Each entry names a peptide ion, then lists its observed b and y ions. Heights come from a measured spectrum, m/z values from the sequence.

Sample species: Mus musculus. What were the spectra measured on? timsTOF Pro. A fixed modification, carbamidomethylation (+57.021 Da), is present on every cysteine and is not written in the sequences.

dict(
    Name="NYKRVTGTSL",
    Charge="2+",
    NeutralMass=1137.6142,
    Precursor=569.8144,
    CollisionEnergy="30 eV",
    mz_values=[320.182, 377.203, 406.208, 478.251, 562.310, 577.319, 661.378, 733.420, 762.426, 819.447, 861.515, 920.495, 1007.527, 1024.579],
    intensity_values=[21, 10, 9, 14, 34, 12, 35, 41, 26, 29, 100, 51, 38, 16],
    label=["y3", "y4", "b3", "y5", "b4", "y6", "b5", "y7", "b6", "b7", "y8", "b8", "b9", "y9"]
)

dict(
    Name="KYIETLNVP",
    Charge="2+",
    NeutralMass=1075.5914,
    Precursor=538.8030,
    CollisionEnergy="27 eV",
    mz_values=[329.182, 405.250, 534.292, 635.340, 748.424, 785.440, 862.467, 961.535],
    intensity_values=[39, 88, 65, 59, 37, 47, 100, 94],
    label=["y3", "b3", "b4", "b5", "b6", "y7", "b7", "b8"]
)

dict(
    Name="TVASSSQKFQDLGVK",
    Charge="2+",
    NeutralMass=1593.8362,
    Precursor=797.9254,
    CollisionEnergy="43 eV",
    mz_values=[303.203, 359.193, 416.287, 531.314, 659.372, 661.315, 789.410, 806.441, 934.536, 936.479],
    intensity_values=[89, 74, 69, 66, 100, 29, 38, 41, 84, 11],
    label=["y3", "b4", "y4", "y5", "y6", "b7", "b8", "y7", "y8", "b9"]
)